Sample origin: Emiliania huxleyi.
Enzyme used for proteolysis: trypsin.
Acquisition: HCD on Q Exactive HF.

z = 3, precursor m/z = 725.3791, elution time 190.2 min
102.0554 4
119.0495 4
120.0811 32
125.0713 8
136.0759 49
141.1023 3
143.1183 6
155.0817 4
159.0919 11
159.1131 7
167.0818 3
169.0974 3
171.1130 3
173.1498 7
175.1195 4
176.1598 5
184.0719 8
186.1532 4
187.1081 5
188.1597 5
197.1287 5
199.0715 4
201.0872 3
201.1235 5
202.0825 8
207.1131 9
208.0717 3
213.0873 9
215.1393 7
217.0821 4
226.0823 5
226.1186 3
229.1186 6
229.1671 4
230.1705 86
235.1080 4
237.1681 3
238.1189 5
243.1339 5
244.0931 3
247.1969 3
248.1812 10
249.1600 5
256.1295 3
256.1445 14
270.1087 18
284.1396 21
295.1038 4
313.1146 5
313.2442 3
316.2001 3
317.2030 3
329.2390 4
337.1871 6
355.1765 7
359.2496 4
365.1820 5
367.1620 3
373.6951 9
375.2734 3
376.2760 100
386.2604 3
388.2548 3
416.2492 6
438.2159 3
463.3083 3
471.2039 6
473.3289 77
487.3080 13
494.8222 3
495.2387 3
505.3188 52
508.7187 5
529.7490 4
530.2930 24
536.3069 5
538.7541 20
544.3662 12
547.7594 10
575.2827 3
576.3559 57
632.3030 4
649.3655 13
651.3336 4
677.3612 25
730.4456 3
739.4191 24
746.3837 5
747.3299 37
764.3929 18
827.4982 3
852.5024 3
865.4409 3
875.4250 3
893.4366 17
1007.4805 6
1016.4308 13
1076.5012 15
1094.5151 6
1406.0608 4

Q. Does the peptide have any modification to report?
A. Yes. On the peptide: a TMT 6/10/11-plex tag on the N-terminus and a TMT 6/10/11-plex tag on K14.

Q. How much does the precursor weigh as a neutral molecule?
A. 2173.115 Da, found by subtracting 1.00728 from the m/z and multiplying the difference by 3.

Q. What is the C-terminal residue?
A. K (lysine).

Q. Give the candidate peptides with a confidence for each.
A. (tmt)-WNFSENSVELYAEK(tmt) (prob. 99%)

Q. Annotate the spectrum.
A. {"102.0554": "immonium E", "120.0811": "immonium F", "136.0759": "immonium Y", "159.0919": "immonium W", "159.1131": "internal SV-CO", "169.0974": "internal SV-H2O", "184.0719": "internal NS-H2O", "187.1081": "internal SV", "199.0715": "internal SE-H2O", "201.0872": "internal AE", "201.1235": "internal VE-CO", "202.0825": "internal NS", "207.1131": "internal FS-CO", "215.1393": "internal EL-CO", "217.0821": "internal SE", "226.0823": "internal EN-H2O", "229.1186": "internal VE", "230.1705": "intact tag", "235.1080": "internal FS", "243.1339": "internal EL", "244.0931": "internal EN", "359.2496": "y1-NH3", "376.2760": "y1", "388.2548": "a1", "416.2492": "b1", "487.3080": "y2-H2O", "505.3188": "y2", "530.2930": "b2", "576.3559": "y3", "649.3655": "a3", "677.3612": "b3", "739.4191": "y4", "746.3837": "b4-H2O", "764.3929": "b4", "852.5024": "y5", "865.4409": "a5", "875.4250": "b5-H2O", "893.4366": "b5", "1007.4805": "b6", "1076.5012": "b7-H2O", "1094.5151": "b7"}